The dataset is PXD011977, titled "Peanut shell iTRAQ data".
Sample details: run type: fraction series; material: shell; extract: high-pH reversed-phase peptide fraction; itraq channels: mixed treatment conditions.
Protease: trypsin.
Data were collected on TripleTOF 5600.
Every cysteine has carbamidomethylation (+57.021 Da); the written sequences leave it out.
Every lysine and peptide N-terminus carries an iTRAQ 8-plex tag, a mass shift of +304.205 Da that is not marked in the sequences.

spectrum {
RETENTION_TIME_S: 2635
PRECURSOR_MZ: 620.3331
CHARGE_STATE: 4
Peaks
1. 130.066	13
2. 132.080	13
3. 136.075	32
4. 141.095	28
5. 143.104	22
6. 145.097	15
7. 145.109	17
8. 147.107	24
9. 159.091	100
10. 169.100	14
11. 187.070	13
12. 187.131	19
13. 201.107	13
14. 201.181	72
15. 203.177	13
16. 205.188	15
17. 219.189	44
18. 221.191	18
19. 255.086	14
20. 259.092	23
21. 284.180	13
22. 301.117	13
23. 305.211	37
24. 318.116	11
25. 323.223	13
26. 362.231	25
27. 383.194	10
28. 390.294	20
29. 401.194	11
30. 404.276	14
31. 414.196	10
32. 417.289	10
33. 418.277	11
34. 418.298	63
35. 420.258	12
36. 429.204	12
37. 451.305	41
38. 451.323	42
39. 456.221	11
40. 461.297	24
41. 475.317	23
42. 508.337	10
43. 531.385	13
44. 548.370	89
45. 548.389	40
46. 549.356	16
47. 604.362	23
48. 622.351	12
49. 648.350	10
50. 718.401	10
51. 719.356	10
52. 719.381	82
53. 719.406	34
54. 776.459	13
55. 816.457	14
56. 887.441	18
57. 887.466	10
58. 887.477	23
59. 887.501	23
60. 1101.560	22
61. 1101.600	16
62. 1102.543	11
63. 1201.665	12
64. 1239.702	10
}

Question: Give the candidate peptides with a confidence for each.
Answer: IGEDPAVDVWMADNLPK
Chance of being right: 0.99

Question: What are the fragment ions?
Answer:
immonium W 159.091
tag ion 305.211
int. DPAV 383.194
a1 390.294
int. ADNL 414.196
b1 418.298
y1 451.323
b2 475.317
y2 548.370
b3 604.362
b4 719.381
b6 887.477
b8 1101.560